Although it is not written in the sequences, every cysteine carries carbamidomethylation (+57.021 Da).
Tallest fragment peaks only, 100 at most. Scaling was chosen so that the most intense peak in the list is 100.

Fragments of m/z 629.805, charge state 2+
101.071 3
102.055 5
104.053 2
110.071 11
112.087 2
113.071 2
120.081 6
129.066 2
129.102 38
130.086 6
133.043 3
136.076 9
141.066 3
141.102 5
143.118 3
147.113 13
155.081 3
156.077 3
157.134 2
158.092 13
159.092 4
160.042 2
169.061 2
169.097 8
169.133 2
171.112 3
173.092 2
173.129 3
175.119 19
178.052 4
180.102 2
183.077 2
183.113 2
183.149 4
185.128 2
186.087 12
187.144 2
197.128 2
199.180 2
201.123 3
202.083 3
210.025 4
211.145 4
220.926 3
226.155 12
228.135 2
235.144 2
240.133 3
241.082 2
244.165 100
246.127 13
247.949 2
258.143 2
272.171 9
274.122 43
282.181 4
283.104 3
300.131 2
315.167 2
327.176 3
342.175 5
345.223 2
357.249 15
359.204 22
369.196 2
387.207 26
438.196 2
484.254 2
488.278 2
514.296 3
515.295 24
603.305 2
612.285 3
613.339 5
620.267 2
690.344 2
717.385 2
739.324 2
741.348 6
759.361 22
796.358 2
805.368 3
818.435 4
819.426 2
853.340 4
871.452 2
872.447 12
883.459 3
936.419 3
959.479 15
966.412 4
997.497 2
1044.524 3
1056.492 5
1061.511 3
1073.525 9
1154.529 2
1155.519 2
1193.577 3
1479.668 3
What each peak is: {"imm. E": 102.055, "imm. R-NH3": 112.087, "a2": 158.092, "b2-NH3": 169.061, "y1": 175.119, "b2": 186.087, "b3-NH3": 283.104, "b3": 300.131, "NSL internal": 315.167, "y3-NH3": 342.175, "y3": 359.204, "y5": 515.295, "y7-H2O": 741.348, "y7": 759.361, "y8": 872.447, "y9": 959.479, "y10-NH3": 1056.492, "y10": 1073.525}
ID: NANSLEDGVPSR [0.99]
PTMs: none | Elemental formula: C50H83N17O21 | Monoisotopic mass: 1257.5949 Da | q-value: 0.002 | Protein: Immunoglobulin kappa chain variable 12-38 (Igkv12-38, A0A0G2JEI7) | Location: 70-81 | Neutral mass: 1257.595 Da | Order taken from the database: N1-A2, E6-D7, G8-V9, P10-S11

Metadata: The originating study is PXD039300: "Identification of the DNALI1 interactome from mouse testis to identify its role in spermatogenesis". This one is from Mus musculus. Recorded for this sample: material: testis; genotype: wild type; treatment: anti-DNALI1 immunoprecipitation; extract: anti-DNALI1 immunoprecipitate; method: Orbitrap Fusion HCD DDA. Proteolysis was carried out with trypsin. Fragment peaks have been charge-reduced to 1+ wherever their charge could be determined.